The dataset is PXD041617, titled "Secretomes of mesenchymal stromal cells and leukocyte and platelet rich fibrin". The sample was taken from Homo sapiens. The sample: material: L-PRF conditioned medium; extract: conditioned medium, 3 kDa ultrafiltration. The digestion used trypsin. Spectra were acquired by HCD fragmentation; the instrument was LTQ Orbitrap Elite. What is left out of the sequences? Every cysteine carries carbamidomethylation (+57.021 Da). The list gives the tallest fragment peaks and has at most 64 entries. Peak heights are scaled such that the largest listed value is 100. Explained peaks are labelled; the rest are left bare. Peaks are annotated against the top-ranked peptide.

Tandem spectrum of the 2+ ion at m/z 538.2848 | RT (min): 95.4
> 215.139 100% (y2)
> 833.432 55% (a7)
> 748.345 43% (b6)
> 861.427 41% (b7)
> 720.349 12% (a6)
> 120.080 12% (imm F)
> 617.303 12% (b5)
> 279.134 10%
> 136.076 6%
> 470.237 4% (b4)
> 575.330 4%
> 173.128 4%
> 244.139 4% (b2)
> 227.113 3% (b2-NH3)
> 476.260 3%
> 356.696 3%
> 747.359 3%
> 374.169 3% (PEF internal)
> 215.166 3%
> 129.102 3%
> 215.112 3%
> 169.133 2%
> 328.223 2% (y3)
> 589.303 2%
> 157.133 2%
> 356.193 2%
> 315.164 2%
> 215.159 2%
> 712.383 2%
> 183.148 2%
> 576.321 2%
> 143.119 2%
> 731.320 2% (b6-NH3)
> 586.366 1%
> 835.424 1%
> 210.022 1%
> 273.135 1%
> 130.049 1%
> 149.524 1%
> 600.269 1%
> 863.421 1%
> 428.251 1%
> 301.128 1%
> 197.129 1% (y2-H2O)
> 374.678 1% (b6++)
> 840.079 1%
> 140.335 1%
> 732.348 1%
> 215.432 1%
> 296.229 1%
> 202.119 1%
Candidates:
1. SRPEFMLPV (0.98)
Elemental formula: C49H78N12O13S | Calculated monoisotopic mass: 1074.5532 Da | Precursor mass error: +1.7 ppm | Cleavages seen: 5 of 8 | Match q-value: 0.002 | Source protein: Glycogen phosphorylase, liver form (PYGL, P06737) | Protein positions: 193-201 | Protein's organism: Homo sapiens | Cleavage: one end was not made by the enzyme | Order not shown by the fragments: S1-R2, P3-E4, P8-V9